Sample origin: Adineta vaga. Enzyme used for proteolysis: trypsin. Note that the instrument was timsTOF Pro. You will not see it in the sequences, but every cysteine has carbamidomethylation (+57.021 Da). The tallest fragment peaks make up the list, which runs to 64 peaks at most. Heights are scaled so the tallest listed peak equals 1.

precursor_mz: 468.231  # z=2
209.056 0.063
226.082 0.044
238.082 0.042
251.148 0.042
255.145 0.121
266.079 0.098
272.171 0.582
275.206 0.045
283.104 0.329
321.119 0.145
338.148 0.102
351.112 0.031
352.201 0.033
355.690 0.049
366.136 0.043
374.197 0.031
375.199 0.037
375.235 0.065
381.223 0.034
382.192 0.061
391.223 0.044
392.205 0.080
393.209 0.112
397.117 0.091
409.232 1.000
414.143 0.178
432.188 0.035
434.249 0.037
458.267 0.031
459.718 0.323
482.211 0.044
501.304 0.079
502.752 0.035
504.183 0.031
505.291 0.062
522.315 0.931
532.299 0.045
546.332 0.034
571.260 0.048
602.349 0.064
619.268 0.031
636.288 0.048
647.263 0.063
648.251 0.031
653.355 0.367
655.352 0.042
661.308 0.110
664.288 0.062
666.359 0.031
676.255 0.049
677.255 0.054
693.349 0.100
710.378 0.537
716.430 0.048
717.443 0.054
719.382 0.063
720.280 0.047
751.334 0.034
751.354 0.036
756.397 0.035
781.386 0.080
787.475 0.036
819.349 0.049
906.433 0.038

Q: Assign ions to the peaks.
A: y2 +PR = 272.171 | y3 +H = 409.232 | y4 +I = 522.315 | y5 +M = 653.355 | y6 +G = 710.378 | y6 2+ = 355.690 | b2 +[Gln->pyro-Glu]-QN = 226.082 | b3 +G = 283.104 | b4 +M = 414.143 | b6 +IH = 664.288 | y2-NH3 = 255.145 | y3-H2O = 391.223 | y3-NH3 = 392.205 | y4-NH3 = 505.291 | y6-NH3 = 693.349 | b2-NH3 = 209.056 | b3-NH3 = 266.079 | b4-NH3 = 397.117 | b6-NH3 = 647.263 | prec-NH3 2+ = 459.718 | IH internal = 251.148 | MIH internal = 382.192

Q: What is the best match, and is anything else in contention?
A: [Gln->pyro-Glu]-QNGMIHPR
Conf.: near certain, 99%

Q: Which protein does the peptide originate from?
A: RIIa domain-containing protein (EDS130_LOCUS26299, A0A814XM28, Adineta ricciae), residues 202 to 209; number of other genes with the same peptide: 7.

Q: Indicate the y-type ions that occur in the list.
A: y2, y3, y4, y5 and y6.